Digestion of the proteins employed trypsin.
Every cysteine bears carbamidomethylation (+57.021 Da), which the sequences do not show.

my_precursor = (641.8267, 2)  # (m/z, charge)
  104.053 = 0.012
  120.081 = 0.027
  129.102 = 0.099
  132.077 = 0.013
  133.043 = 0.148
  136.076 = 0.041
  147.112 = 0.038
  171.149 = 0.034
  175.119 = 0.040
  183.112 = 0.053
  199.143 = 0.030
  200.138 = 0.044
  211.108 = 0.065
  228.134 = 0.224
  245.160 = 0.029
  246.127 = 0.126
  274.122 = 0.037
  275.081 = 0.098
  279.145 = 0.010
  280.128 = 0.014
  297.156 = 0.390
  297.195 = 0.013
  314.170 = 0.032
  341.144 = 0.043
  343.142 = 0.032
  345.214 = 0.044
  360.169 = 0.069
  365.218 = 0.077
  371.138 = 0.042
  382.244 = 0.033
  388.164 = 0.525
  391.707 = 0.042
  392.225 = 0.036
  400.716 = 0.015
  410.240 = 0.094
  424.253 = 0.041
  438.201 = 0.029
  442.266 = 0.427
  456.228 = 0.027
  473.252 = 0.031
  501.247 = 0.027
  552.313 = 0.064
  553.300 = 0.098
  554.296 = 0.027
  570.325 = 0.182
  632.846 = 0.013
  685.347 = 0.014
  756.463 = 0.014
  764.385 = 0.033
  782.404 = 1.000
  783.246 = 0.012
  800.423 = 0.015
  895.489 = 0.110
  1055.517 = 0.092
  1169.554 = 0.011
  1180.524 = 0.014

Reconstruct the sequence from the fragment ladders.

The precursor is at m/z 641.8267, its charge is 2+, and its neutral mass is 1281.639 Da.

The y series goes from the C-terminus, and its starting value is water plus a proton (19.018):
y1 147.112: +128.094 = K
y3 345.214: +198.102 = possibly P + T
y4 442.266: +97.052 = P
y5 570.325: +128.059 = Q
y6 685.347: +115.022 = D
y7 782.404: +97.057 = P
y8 895.489: +113.085 = L/I
y9 1055.517: +160.028 = C(+57.02)
y10 1169.554: +114.037 = N
Remainder from the last y ion to MH+: 113.09 = L/I

The b series goes from the N-terminus, and its starting value is a proton (1.007):
b2 228.134: +227.127 = possibly A + R, or L/I + N, or Q + V
b3 388.164: +160.030 = C(+57.02)
b4 501.247: +113.083 = L/I

So far the sequence reads LNCLPDQP<gap 198.102>K, with masses in place of the unread parts. Leu and Ile weigh the same, so both are written L.

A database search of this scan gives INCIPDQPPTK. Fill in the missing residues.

PT accounts for the 198.102 gap (calc. 198.100).
Peptide mass: 1281.639 Da (calculated).

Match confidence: very high, 99%
Identified fragments:
| m/z | ion |
|---|---|
| 147.112 | y1 |
| 345.214 | y3 |
| 442.266 | y4 |
| 570.325 | y5 |
| 685.347 | y6 |
| 782.404 | y7 |
| 391.707 | y7^2+ |
| 895.489 | y8 |
| 1055.517 | y9 |
| 1169.554 | y10 |
| 228.134 | b2 |
| 388.164 | b3 |
| 501.247 | b4 |
| 129.102 | y1-H2O |
| 424.253 | y4-H2O |
| 552.313 | y5-H2O |
| 553.300 | y5-NH3 |
| 211.108 | b2-NH3 |
| 371.138 | b3-NH3 |
| 200.138 | a2 |
| 360.169 | a3 |
| 473.252 | a4 |
| 246.127 | int(CI-CO) |
| 274.122 | int(CI) |
| 275.081 | int(NC) |
| 341.144 | int(PDQ) |
| 438.201 | int(PDQP) |
| 133.043 | imm. C(cam) |